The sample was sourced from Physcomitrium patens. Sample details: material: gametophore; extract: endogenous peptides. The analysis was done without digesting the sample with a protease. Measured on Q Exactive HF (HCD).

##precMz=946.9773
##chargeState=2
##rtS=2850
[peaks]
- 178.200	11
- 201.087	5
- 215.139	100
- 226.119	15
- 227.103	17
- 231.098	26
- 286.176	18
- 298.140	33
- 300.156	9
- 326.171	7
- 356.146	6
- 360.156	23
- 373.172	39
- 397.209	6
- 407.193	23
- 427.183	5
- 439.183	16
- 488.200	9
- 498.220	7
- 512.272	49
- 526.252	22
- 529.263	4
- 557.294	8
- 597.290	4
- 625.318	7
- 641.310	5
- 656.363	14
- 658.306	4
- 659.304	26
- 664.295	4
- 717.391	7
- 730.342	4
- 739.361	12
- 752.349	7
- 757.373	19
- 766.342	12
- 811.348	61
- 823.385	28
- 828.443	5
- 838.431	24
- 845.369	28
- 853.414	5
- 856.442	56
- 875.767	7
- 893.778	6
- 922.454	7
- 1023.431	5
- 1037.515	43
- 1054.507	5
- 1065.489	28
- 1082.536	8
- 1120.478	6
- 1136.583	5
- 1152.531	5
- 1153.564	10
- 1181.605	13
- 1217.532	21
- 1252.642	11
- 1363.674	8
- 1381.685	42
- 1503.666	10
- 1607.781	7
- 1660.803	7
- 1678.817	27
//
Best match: EAKEAEVVPEVAEPEAPV
Reliability: 99%
Mods: none | Elemental formula: C83H133N19O31 | Precursor neutral mass: 1891.940 Da
Interpreted peaks:
b2	201.087
y2	215.139
int. PE	227.103
y3	286.176
int. AEP	298.140
int. AEV	300.156
int. VPE	326.171
int. EPE	356.146
y4-H2O	397.209
int. AEPE	427.183
y5	512.272
int. PEVAE	526.252
b5	529.263
y6	641.310
b6	658.306
b7-H2O	739.361
b7	757.373
a8	828.443
b8-H2O	838.431
b8	856.442
y9-H2O	922.454
y10	1037.515
b10	1082.536
y11	1136.583
b11	1181.605
b12	1252.642
b13-H2O	1363.674
b13	1381.685
b15	1607.781
b16-H2O	1660.803
b16	1678.817